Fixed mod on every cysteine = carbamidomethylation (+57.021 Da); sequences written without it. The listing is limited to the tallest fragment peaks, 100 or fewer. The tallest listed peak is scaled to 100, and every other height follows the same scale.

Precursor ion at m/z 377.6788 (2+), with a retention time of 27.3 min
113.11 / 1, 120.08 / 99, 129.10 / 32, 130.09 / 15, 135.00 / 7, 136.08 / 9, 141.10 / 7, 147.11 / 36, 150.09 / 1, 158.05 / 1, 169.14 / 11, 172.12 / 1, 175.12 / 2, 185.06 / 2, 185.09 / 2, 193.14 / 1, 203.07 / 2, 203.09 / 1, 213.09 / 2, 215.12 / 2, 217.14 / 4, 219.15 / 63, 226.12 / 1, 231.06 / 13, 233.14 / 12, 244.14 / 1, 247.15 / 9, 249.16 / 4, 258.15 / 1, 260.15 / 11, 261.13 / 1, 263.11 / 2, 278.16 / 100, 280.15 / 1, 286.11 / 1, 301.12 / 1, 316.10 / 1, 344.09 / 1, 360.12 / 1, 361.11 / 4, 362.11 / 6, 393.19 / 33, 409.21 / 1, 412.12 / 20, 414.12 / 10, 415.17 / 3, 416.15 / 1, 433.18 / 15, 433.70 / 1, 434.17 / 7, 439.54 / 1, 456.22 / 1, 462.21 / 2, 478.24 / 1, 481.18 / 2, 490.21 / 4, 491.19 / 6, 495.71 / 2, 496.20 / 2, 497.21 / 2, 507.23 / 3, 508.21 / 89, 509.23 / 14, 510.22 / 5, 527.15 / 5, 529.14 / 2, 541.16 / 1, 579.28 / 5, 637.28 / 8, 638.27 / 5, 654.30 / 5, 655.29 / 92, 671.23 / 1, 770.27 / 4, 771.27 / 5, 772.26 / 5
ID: VFN(deam)DMK
Est. probability: 99%
Next best: none close
Molecular formula: C33H51N7O11S | Calculated mass: 753.3367 Da | Error: +8.4 ppm | Bond coverage: 5 of 5 | Neutral mass: 753.343 Da | Residues whose order the peaks leave open: none
Peak annotations: immonium F (120.08), y1-H2O (129.10), y1-NH3 (130.09), y1 (147.11), int N(deam)D-CO (203.07), a2 (219.15), int N(deam)D (231.06), b2 (247.15), y2-H2O (260.15), y2-NH3 (261.13), int FN(deam) (263.11), y2 (278.16), int N(deam)DM (362.11), y3 (393.19), y4-H2O (490.21), y4-NH3 (491.19), y4 (508.21), y5-H2O (637.28), y5 (655.29)

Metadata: Sample source (organism): Homo sapiens. enzyme=trypsin. Fragmentation | HCD.